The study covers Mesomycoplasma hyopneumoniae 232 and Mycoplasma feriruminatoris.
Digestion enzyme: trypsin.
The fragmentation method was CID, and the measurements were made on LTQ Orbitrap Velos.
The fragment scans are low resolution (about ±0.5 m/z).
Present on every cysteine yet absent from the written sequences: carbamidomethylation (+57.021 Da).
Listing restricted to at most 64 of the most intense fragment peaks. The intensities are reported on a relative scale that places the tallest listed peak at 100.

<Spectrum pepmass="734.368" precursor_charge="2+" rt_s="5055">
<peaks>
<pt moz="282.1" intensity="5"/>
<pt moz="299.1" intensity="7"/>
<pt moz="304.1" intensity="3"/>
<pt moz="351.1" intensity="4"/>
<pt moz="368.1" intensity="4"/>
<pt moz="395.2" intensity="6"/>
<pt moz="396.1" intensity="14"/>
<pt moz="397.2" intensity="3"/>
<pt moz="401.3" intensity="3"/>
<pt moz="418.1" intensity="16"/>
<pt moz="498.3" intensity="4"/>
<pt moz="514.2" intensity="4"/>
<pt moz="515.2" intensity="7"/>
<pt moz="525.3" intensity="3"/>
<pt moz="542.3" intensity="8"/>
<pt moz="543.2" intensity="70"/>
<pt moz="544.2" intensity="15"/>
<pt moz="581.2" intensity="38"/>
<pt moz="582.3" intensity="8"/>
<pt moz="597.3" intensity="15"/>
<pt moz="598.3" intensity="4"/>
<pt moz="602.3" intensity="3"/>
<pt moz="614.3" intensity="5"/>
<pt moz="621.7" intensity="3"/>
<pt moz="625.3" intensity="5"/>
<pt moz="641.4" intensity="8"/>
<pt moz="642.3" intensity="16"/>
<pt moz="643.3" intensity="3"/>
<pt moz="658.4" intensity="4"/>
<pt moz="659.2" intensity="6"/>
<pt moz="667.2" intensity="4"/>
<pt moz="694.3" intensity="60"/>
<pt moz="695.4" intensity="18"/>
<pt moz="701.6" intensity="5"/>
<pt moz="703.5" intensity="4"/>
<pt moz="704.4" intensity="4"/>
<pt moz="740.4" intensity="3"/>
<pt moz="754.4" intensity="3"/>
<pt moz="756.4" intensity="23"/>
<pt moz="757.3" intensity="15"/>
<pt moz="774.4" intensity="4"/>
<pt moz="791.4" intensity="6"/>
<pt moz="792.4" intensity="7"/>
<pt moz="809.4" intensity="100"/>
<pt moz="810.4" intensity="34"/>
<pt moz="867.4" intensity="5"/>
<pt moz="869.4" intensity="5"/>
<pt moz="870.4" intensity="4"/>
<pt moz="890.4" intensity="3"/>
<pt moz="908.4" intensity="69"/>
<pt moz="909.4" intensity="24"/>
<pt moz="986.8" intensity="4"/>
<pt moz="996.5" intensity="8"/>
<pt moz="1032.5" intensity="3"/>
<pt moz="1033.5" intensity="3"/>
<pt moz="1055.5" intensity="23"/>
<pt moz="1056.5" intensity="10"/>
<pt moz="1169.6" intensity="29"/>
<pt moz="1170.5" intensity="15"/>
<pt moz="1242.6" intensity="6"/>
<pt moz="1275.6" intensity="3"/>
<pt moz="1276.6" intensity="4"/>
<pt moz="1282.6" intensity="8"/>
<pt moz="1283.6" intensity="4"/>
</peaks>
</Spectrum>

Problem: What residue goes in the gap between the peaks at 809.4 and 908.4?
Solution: The residue matching the gap of 99.0 is valine (V), residue mass 99.1.

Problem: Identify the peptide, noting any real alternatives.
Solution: QGINFVDLYNER
Confidence in the match: confident

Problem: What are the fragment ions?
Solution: b3-NH3 (282.1) | b3 (299.1) | y2 (304.1) | b4-H2O (395.2) | b4-NH3 (396.1) | b4-NH3 isotope (397.2) | y3-NH3 (401.3) | y3 (418.1) | b5-H2O (542.3) | b5-NH3 (543.2) | b5-NH3 isotope (544.2) | y4 (581.2) | y4 isotope (582.3) | b6-H2O (641.4) | b6-NH3 (642.3) | b6-NH3 isotope (643.3) | b6 (659.2) | y5 (694.3) | y5 isotope (695.4) | b7-H2O (756.4) | b7 (774.4) | y6-H2O (791.4) | y6-NH3 (792.4) | y6 (809.4) | y6 isotope (810.4) | b8-H2O (869.4) | y7-H2O (890.4) | y7 (908.4) | y7 isotope (909.4) | b9-H2O (1032.5) | b9-NH3 (1033.5) | y8 (1055.5) | y8 isotope (1056.5) | y9 (1169.6) | y9 isotope (1170.5) | b11-H2O (1275.6) | b11-NH3 (1276.6) | y10 (1282.6) | y10 isotope (1283.6)